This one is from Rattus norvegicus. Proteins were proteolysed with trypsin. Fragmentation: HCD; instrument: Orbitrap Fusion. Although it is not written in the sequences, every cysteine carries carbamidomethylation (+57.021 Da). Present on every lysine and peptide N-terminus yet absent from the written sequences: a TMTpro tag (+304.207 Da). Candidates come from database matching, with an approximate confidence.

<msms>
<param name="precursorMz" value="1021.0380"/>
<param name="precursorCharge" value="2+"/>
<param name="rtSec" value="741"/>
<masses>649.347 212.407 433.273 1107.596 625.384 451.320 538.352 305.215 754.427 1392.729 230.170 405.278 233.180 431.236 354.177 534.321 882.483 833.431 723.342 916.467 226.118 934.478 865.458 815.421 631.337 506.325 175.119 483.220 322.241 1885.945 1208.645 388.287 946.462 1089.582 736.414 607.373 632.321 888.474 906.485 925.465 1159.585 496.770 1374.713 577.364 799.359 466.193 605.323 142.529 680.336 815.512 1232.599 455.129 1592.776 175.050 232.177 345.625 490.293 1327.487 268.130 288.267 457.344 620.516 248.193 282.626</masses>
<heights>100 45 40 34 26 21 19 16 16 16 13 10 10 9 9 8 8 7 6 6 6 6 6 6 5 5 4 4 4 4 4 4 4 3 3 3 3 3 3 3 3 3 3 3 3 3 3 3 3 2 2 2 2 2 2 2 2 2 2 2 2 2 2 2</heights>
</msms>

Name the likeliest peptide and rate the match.
QTDPSTPQQESSK (near certain)

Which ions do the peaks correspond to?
{"226.118": "int PQ", "305.215": "whole tag", "354.177": "int PQQ", "405.278": "a(1)", "433.273": "b(1)", "451.320": "y(1)", "483.220": "int PQQE", "496.770": "y(6)-18^2", "506.325": "a(2)", "534.321": "b(2)", "538.352": "y(2)", "607.373": "y(3)-18", "625.384": "y(3)", "631.337": "b(3)-18", "632.321": "b(3)-17", "649.347": "b(3)", "736.414": "y(4)-18", "754.427": "y(4)", "815.421": "b(5)-18", "833.431": "b(5)", "865.458": "y(5)-17", "882.483": "y(5)", "906.485": "a(6)", "916.467": "b(6)-18", "934.478": "b(6)", "1089.582": "y(7)-18", "1107.596": "y(7)", "1159.585": "b(8)", "1208.645": "y(8)", "1374.713": "y(10)-18", "1392.729": "y(10)"}

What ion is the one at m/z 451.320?
Ion: y(1). m/z: 451.320. Corresponds to the last residue (K), charge 1+.

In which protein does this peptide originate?
Cyclin-dependent kinase 13 (Cdk13, A0A8I6AEX0), residues 1158 to 1170 (shared; other genes: 1).

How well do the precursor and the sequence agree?
By calculation the m/z is 1021.0383, which means an error of -0.3 ppm.

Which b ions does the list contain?
b1, b2, b3, b5, b6 and b8.